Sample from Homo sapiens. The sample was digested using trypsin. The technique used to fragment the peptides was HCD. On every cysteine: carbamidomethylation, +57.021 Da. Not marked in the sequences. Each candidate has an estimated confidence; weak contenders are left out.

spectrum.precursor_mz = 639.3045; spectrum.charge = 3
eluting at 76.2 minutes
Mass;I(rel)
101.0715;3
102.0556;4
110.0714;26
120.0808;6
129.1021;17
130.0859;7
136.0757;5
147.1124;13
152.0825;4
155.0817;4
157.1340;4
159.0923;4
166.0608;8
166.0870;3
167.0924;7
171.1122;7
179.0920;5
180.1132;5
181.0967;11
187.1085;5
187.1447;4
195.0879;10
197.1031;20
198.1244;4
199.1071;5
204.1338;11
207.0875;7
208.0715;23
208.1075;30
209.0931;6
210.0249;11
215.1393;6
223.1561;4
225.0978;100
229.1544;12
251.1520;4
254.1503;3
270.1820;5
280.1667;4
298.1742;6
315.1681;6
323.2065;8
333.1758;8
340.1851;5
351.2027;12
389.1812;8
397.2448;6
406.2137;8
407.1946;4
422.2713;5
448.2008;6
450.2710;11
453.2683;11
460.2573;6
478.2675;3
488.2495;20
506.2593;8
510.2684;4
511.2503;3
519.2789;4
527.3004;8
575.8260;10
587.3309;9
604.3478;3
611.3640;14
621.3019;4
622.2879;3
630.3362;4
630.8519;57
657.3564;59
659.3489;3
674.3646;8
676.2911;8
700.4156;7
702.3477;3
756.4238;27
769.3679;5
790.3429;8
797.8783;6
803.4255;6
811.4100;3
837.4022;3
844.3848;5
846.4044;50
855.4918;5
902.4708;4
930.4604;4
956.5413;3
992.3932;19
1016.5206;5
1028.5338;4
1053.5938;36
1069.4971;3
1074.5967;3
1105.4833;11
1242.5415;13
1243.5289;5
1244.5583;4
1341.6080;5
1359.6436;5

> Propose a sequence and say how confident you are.
SHPGPVVHISDNPMDEGK, very high

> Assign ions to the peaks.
{"147.1124": "y1 +K", "204.1338": "y2 +G", "333.1758": "y3 +E", "167.0924": "y3++", "448.2008": "y4 +D", "676.2911": "y6 +PM", "790.3429": "y7 +N", "992.3932": "y9 +SD", "1105.4833": "y10 +I", "1242.5415": "y11 +H", "1341.6080": "y12 +V", "769.3679": "y14++ +PV", "797.8783": "y15++ +G", "846.4044": "y16++ +P", "225.0978": "b2 +SH", "674.3646": "b7", "406.2137": "b8++ +H", "129.1021": "y1-H2O", "130.0859": "y1-NH3", "187.1085": "y2-NH3", "315.1681": "y3-H2O", "837.4022": "y16-H2O++", "207.0875": "b2-H2O", "197.1031": "a2", "254.1503": "int(GPV)", "351.2027": "int(PGPV)", "450.2710": "int(PGPVV)", "587.3309": "int(PGPVVH)", "102.0556": "imm E", "110.0714": "imm H"}

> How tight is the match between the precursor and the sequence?
Against the calculated m/z of 639.3037, the error is +1.2 ppm.

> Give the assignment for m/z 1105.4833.
m/z 1105.4833 is labelled y10, which refers to the last 10 residues (ISDNPMDEGK), charge 1+.

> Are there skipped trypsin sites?
There are none.

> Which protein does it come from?
Syntaxin-binding protein 5 (STXBP5, Q5T5C0), residues 193 to 210.